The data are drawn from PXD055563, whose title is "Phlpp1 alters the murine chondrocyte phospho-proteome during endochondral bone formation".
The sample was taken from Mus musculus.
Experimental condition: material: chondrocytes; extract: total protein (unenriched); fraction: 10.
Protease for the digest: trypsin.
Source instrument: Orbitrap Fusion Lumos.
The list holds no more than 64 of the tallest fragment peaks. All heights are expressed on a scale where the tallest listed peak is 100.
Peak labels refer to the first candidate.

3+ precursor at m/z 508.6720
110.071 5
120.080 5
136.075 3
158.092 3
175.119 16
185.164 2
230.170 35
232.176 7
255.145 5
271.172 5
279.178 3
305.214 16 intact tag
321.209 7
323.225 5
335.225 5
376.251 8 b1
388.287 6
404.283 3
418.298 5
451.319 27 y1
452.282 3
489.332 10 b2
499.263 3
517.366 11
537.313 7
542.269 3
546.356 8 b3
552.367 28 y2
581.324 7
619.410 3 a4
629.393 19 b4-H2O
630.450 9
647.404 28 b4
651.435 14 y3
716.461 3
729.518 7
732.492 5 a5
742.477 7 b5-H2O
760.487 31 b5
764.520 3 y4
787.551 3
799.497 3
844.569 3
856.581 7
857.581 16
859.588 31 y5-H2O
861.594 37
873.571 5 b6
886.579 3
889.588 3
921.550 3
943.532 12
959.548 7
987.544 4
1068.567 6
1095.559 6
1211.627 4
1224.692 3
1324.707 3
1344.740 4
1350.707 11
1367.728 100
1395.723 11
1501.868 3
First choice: (tmtpro)-AIGTLIVTK(tmtpro)
Match probability: 99%
Could also be: none
Modified residues: a TMTpro tag on the N-terminus and a TMTpro tag on K9 | Chemical formula: C58[13C]14H128N12[15N]4O18 | Calculated monoisotopic mass: 1522.9944 Da | Matched intensity: 37% | Backbone bonds with an ion: 8 of 8 | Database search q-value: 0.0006 | Source protein: Protein-glutamine gamma-glutamyltransferase K (Tgm1, Q9JLF6) | Stretches of unproven order: none